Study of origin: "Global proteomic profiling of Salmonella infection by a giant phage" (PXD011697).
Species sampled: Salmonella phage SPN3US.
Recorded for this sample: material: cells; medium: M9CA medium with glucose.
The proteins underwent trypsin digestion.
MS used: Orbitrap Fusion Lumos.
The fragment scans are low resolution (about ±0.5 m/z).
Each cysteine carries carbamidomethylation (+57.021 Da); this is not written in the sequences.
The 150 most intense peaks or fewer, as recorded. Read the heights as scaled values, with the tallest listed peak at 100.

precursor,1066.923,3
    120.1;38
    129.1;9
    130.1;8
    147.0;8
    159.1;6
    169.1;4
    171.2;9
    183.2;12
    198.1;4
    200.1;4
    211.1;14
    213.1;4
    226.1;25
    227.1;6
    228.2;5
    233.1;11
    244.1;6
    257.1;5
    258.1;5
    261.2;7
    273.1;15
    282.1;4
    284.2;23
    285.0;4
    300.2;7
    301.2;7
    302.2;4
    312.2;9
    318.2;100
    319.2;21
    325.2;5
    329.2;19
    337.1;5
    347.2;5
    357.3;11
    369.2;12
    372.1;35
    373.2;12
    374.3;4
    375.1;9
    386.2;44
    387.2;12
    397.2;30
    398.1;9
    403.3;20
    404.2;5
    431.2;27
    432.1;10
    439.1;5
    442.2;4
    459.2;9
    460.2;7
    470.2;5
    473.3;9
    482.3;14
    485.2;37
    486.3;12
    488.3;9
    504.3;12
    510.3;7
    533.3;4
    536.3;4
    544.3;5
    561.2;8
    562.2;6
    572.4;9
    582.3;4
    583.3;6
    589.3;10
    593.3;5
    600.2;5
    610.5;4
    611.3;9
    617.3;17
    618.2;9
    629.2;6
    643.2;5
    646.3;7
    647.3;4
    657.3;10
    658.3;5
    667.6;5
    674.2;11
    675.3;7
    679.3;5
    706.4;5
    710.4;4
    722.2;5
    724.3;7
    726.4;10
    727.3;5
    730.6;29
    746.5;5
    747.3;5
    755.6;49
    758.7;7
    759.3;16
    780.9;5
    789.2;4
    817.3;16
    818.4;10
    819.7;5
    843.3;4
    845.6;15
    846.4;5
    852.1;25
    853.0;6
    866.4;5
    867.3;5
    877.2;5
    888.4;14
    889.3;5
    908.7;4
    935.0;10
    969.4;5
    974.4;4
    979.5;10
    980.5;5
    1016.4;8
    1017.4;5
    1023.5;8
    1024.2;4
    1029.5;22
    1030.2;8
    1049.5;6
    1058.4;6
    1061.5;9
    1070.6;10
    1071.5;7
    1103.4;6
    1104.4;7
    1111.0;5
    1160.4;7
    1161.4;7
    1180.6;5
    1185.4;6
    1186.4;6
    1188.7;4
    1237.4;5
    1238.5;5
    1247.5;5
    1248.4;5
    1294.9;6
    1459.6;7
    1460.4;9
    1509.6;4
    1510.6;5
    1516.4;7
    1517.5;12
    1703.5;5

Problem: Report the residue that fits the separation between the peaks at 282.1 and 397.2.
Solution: A difference of 115.1 is observed; it matches aspartate (D), residue mass 115.0.

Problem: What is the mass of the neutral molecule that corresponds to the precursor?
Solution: With 1.00728 as the proton mass, (m/z − 1.00728) × 3 = 3197.747 Da.

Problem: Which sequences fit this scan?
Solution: {"LPADITLVRPGSLLNEPQVDTSRPGVTPQK": 0.99}

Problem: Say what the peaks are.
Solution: 755.6 = y14++, 485.2 = y9++, 372.1 = y3, 397.2 = b4, 1029.5 = y29+++, 845.6 = b16++, 211.1 = b2, 482.3 = a5, 183.2 = a2, 369.2 = a4, 373.2 = y3 isotope, 726.4 = y7, 935.0 = y26+++, 1070.6 = y10, 979.5 = b9, 398.1 = b4 isotope, 473.3 = y4, 129.1 = y1-H2O, 572.4 = y5, 147.0 = y1, 1071.5 = y10 isotope, 510.3 = b5, 724.3 = b7, 1294.9 = y24++, 629.2 = y6, 980.5 = b9 isotope, 727.3 = y7 isotope, 706.4 = b7-H2O, 282.1 = b3, 1188.7 = y22++

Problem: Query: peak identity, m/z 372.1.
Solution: m/z 372.1 = y3; the last 3 residues (PQK), charge 1+.

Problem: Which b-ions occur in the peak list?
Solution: b2, b3, b4, b5, b7, b9 and b16.

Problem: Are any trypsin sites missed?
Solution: None were missed.

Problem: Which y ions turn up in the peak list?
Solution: y1, y3, y4, y5, y6, y7, y9, y10, y14, y22, y24, y26 and y29.